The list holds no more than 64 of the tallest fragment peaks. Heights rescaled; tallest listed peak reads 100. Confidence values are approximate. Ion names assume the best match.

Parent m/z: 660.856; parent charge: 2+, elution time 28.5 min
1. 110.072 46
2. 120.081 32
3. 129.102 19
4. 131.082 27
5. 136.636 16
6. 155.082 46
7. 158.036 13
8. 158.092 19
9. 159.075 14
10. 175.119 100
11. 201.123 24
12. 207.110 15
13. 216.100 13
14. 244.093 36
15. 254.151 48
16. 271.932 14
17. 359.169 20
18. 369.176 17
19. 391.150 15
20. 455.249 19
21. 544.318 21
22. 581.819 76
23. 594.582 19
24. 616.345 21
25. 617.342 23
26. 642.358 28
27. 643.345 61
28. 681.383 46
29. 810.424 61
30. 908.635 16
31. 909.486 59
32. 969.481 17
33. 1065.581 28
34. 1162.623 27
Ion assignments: {"175.119": "y1", "544.318": "y5", "681.383": "y6", "810.424": "y7", "909.486": "y8", "455.249": "y8²⁺", "1065.581": "y10", "1162.623": "y11", "581.819": "y11²⁺", "617.342": "y12²⁺", "159.075": "b2", "158.092": "y1-NH3", "131.082": "a2", "155.082": "int PG", "254.151": "int PGV", "110.072": "H immonium"}
What it could be: {"SAPGVVEHQALGR": "firm"}
Modified residues: none; Formula: C56H93N19O18; Calculated mass: 1319.6946 Da; Matched intensity: 63%; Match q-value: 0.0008; Measured neutral mass: 1319.697 Da; Residues whose order the peaks leave open: G4-V5, Q9-G12

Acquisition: The digesting enzyme was trypsin. Spectra were acquired by HCD fragmentation; the instrument was Q Exactive.